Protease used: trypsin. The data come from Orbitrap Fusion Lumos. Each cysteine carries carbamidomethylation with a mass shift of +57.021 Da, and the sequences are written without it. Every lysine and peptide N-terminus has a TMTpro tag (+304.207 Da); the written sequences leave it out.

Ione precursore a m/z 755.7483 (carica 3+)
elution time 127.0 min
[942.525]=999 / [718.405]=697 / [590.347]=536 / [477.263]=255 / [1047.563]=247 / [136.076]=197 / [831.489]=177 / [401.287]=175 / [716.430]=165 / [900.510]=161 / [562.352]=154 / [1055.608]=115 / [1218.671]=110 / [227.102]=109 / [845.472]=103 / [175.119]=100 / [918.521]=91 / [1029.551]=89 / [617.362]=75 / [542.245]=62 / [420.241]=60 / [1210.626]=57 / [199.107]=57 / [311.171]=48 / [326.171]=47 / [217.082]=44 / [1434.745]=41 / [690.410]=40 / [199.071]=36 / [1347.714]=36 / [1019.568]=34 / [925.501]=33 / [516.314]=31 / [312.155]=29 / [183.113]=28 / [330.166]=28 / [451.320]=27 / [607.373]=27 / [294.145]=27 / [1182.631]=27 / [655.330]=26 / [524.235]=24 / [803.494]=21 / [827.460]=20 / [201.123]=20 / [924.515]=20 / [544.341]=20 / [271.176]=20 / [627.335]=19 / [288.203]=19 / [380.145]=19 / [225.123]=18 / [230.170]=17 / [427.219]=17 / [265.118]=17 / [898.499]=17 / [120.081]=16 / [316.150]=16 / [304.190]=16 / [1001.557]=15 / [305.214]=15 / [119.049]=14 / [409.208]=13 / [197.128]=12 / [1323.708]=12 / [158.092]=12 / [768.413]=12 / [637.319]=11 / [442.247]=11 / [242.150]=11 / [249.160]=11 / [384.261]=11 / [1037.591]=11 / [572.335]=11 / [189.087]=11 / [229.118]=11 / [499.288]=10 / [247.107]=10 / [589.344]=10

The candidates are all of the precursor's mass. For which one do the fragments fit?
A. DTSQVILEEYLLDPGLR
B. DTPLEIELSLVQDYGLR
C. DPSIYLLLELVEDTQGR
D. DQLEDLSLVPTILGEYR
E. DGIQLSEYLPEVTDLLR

Option E: DGIQLSEYLPEVTDLLR.

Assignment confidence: very strong
Identified fragments: 942.525 y8; 718.405 b4; 590.347 b3; 477.263 b2; 1047.563 b7; 136.076 imm Y; 831.489 b5; 401.287 y3; 716.430 y6; 900.510 b6-H2O; 562.352 a3; 1055.608 y9; 1218.671 y10; 227.102 int. PE; 845.472 y7; 175.119 y1; 918.521 b6; 1029.551 b7-H2O; 617.362 y5; 542.245 int. PEVTD; 420.241 b1; 1210.626 b8; 199.107 int. PE-CO; 326.171 int. PEV; 217.082 int. SE; 1434.745 y12; 690.410 a4; 199.071 int. SE-H2O; 1347.714 y11; 1019.568 a7; 925.501 y8-NH3; 516.314 y4; 312.155 int. LSE-H2O; 183.113 int. LS-H2O; 330.166 int. LSE; 1182.631 a8; 655.330 int. PEVTDL; 803.494 a5; 827.460 y7-H2O; 201.123 int. LS; 924.515 y8-H2O; 271.176 y2-NH3; 288.203 y2; 380.145 int. SEY; 427.219 int. PEVT; 316.150 int. VTD; 305.214 whole tag; 1323.708 b9; 158.092 y1-NH3; 242.150 int. IQ; 384.261 y3-NH3; 1037.591 y9-H2O; 572.335 b3-H2O; 189.087 int. SE-CO; 229.118 int. EV; 499.288 y4-NH3